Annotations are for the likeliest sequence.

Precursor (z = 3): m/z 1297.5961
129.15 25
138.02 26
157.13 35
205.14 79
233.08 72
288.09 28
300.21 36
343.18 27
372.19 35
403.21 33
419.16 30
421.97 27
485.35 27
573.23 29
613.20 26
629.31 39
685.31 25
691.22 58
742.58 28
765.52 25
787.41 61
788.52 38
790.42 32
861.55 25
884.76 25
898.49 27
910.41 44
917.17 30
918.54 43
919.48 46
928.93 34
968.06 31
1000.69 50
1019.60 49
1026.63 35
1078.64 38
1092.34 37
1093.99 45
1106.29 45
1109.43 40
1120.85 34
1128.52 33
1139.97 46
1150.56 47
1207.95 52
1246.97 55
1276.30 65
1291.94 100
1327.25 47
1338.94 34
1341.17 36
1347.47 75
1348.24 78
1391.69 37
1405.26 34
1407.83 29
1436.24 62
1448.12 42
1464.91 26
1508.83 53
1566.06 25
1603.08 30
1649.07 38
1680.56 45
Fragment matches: y5 (691.22); y6 (790.42); y7 (861.55); y8 (918.54); y9 (1019.60); y10 (1150.56); y13 (1391.69); y29++ (1508.83); y30++ (1566.06); b2 (233.08); b4 (403.21); b6 (629.31); b19++ (1026.63); b21++ (1128.52); b28++ (1436.24); y1-H2O (157.13); y2-H2O (288.09); a2 (205.14)
Peptide: TMIGEPMNFVHLTHIGSGEM(ox)GAGDGLAMTGAVQEQMR at M+1
P(correct): 0.65
Lower-ranked matches: TMIGEPMN(deam)FVHLTHIGSGEM(ox)GAGDGLAMTGAVQEQMR (prob. 0.10)
Deamidation and a 13C precursor both add about 1 Da.
Observed mass: 3889.766 Da (M+1 peak)

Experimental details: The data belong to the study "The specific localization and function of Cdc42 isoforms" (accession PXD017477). In terms of species, the sample is from Homo sapiens. Conditions of this sample: strain: HEK; material: cell lysate; extract: GFP-Trap immunoprecipitation, on-bead trypsin/LysC digest; time: 2 days after transfection. Proteins were digested with trypsin. Mass spectrometer: Orbitrap Fusion. Fragmentation method: HCD. Low-resolution MS/MS; allow 0.5 m/z on fragment masses.